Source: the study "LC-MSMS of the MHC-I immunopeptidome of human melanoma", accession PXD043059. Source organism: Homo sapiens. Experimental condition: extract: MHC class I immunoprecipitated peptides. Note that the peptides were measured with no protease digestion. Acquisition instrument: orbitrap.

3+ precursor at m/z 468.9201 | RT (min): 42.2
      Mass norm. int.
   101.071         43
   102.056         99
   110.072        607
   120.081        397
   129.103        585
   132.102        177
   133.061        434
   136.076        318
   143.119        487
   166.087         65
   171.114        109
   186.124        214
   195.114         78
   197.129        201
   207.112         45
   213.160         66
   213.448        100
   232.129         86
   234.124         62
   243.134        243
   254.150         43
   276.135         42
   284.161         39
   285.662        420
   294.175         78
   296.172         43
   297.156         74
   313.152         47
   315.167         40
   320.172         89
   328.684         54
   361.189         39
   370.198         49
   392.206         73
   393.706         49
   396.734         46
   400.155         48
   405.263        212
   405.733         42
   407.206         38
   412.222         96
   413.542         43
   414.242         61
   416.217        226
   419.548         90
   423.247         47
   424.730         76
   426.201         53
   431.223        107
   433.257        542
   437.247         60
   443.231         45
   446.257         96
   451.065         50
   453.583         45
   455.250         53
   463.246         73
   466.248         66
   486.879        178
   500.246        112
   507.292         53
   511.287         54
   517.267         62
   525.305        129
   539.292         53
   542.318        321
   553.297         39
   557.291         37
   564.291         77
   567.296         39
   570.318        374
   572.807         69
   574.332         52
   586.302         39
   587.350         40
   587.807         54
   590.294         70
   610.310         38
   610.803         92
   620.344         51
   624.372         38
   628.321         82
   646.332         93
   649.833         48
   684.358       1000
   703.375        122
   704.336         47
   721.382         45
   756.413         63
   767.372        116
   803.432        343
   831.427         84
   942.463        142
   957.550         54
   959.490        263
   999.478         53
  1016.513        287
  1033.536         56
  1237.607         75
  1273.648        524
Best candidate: RYLHNFQGKEI
Est. probability: 99%
Formula: C64H97N19O17
Calculated monoisotopic mass: 1403.7310 Da
Intensity explained: 59%
Protein's organism: Homo sapiens
Observed mass: 1403.738 Da
Assigned peaks:
- 101.071: imm Q
- 102.056: imm E
- 110.072: imm H
- 120.081: imm F
- 132.102: y1
- 136.076: imm Y
- 186.124: int GK
- 243.134: y2-H2O
- 276.135: int FQ
- 285.662: b4(2+)
- 297.156: int GKE-H2O
- 315.167: int GKE
- 320.172: b2
- 405.263: a3
- 416.217: b6(2+)
- 433.257: b3
- 446.257: y4
- 463.246: p-NH3(3+)
- 500.246: b8-NH3(2+)
- 542.318: a4
- 557.291: y5-NH3
- 564.291: b9-NH3(2+)
- 570.318: b4
- 572.807: b9(2+)
- 628.321: b10-H2O(2+)
- 684.358: b5
- 703.375: y6-H2O
- 721.382: y6
- 803.432: a6
- 831.427: b6
- 942.463: b7-NH3
- 959.490: b7
- 999.478: b8-NH3
- 1016.513: b8
- 1273.648: b10